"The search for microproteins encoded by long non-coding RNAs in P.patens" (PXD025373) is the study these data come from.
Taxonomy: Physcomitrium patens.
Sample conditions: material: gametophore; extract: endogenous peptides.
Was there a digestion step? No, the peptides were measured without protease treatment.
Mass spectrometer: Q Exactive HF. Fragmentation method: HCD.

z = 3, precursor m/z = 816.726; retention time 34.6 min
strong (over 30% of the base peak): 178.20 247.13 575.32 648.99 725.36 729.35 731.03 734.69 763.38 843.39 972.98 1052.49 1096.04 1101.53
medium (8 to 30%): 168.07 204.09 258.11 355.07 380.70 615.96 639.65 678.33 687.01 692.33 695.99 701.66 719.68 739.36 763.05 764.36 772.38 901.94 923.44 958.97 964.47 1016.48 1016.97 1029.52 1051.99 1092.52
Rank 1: AGEPSTGKDERNLGDKFNDAVID - 90%
Elemental formula: C102H162N30O40
Explained intensity: 42%
Bonds covered: 8 of 22
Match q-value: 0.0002
Source protein: Uncharacterized protein (LOC112290610, A0A2K1JN20)
Location: 51-73
Taxon: Physcomitrium patens
Observed mass: 2447.156 Da
Residues the ladder does not order: A1-E3, P4-D9, E10-D15, K16-F17, I22-D23
Fragment matches:
247.13 → y2
1096.04 → y20(2+)
731.03 → y20(3+)
258.11 → b3
843.39 → b9
764.36 → b15(2+)
901.94 → b17(2+)
958.97 → b18(2+)
1016.48 → b19(2+)
1051.99 → b20(2+)
1101.53 → b21(2+)
1092.52 → b21-H2O(2+)
1016.97 → b19(2+) 13C
1052.49 → b20(2+) 13C